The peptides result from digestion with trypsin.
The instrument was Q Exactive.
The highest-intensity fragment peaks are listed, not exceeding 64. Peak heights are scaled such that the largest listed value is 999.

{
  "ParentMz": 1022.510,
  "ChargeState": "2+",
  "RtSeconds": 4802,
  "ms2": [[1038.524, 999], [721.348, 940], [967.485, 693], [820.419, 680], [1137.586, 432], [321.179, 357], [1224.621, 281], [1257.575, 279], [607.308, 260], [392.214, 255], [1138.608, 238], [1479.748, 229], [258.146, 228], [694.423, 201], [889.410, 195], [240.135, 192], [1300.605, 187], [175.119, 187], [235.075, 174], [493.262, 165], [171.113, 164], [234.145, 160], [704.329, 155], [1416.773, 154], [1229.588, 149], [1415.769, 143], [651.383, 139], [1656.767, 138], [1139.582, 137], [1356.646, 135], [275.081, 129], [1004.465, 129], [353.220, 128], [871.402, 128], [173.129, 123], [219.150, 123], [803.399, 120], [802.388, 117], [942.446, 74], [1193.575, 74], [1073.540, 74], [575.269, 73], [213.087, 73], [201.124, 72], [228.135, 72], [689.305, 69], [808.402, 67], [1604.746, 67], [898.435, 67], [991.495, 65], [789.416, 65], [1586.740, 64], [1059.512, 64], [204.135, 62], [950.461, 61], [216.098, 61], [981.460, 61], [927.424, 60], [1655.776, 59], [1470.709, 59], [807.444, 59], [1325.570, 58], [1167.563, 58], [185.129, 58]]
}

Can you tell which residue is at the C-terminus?
Lysine, i.e. K.

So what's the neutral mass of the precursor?
2043.005 Da, i.e. (m/z − 1.00728) × 2.

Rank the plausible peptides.
AVSIM(+15.99)KACSVAFVNNTASSK
Reliability: 90%
Close rivals: nothing close

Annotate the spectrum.
171.113 b2, 173.129 int. SI-CO, 201.124 int. SI, 216.098 int. NT, 234.145 y2, 240.135 b3-H2O, 258.146 b3, 321.179 y3, 353.220 b4-H2O, 392.214 y4, 493.262 y5, 607.308 y6, 704.329 y7-NH3, 721.348 y7, 950.461 y9-NH3, 967.485 y9, 1038.524 y10, 1137.586 y11, 1224.621 b12, 1655.776 y16-H2O, 1656.767 y16-NH3

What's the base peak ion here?
The signal at m/z 1038.524 is annotated y10: the last 10 residues (AFVNNTASSK), charge 1+.